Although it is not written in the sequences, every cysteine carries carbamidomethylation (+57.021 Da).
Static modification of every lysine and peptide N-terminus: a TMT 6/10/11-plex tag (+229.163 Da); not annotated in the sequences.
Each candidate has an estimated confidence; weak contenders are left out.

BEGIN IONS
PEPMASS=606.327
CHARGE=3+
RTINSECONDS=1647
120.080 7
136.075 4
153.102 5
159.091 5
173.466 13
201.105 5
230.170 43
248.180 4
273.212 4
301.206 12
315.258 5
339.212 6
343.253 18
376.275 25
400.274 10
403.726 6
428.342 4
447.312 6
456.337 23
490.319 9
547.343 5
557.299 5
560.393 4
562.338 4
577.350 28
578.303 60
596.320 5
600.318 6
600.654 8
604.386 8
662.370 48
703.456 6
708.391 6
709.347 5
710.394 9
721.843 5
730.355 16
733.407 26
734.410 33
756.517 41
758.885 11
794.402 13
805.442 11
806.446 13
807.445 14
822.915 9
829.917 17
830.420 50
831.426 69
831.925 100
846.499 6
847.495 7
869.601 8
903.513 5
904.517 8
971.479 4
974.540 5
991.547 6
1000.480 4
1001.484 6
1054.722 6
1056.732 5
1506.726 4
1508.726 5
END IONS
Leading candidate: unidentified
Measured neutral mass: 1815.959 Da

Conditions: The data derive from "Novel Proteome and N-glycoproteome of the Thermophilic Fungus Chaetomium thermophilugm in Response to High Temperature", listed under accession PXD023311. Derived from Thermochaetoides thermophila. Recorded for this sample: strain: CGMCC 3.17990; material: mycelium; medium: CCM medium; time: 3 days growth; temperature: 30, 50 and 55 °C mixed in one TMT set; fraction: 17. The proteins underwent trypsin digestion. Instrument: Q Exactive Plus, HCD.